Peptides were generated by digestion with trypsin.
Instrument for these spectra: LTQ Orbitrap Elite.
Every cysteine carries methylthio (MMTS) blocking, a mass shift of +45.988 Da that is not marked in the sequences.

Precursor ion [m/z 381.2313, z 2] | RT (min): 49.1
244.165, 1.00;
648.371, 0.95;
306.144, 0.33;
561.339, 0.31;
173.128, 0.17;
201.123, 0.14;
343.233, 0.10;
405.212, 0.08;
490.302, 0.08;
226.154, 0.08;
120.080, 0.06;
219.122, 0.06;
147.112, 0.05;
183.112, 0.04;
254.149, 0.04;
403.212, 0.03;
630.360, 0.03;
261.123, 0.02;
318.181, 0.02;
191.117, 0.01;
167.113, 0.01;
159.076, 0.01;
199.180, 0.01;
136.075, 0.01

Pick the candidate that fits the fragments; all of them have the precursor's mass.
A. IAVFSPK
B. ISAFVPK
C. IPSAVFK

B = ISAFVPK. Matched b and y ions by option: 3 for A, 7 for B and 2 for C.

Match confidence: high
Assigned peaks: 147.11 [y1], 244.17 [y2], 343.23 [y3], 490.30 [y4], 561.34 [y5], 648.37 [y6], 201.12 [b2], 226.15 [y2-H2O], 630.36 [y6-H2O], 183.11 [b2-H2O], 254.15 [b3-H2O], 173.13 [a2], 159.08 [SA internal], 306.14 [SAF internal], 318.18 [AFV internal], 405.21 [SAFV internal], 120.08 [F immonium]